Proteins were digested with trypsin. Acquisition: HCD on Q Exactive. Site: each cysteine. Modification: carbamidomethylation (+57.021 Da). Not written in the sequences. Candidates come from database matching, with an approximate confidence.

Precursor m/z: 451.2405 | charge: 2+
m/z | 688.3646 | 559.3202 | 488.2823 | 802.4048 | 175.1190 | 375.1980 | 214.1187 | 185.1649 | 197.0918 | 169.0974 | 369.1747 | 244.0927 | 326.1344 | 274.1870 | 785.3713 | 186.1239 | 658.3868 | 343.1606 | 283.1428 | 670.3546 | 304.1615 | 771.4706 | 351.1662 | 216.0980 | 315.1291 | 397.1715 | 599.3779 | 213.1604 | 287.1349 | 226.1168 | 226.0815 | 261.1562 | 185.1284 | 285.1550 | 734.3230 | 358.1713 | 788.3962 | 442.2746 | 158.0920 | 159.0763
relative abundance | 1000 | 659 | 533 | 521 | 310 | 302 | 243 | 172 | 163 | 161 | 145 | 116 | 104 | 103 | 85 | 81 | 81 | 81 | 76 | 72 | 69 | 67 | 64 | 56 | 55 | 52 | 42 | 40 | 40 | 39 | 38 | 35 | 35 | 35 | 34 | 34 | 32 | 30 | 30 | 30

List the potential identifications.
VNEALAER
Assignment confidence: firm

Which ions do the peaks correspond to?
158.0920 = y1-NH3 | 175.1190 = y1 | 185.1284 = internal AL | 186.1239 = a2 | 197.0918 = b2-NH3 | 214.1187 = b2 | 216.0980 = internal NE-CO | 226.0815 = internal NE-H2O | 244.0927 = internal NE | 287.1349 = y2-NH3 | 304.1615 = y2 | 315.1291 = internal NEA | 326.1344 = b3-NH3 | 343.1606 = b3 | 358.1713 = y3-NH3 | 375.1980 = y3 | 397.1715 = b4-NH3 | 488.2823 = y4 | 559.3202 = y5 | 670.3546 = y6-H2O | 688.3646 = y6 | 785.3713 = y7-NH3 | 802.4048 = y7

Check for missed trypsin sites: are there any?
There are none.

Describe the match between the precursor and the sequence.
The error is -0.1 ppm relative to the theoretical m/z of 451.2405.

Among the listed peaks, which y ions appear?
y1, y2, y3, y4, y5, y6 and y7.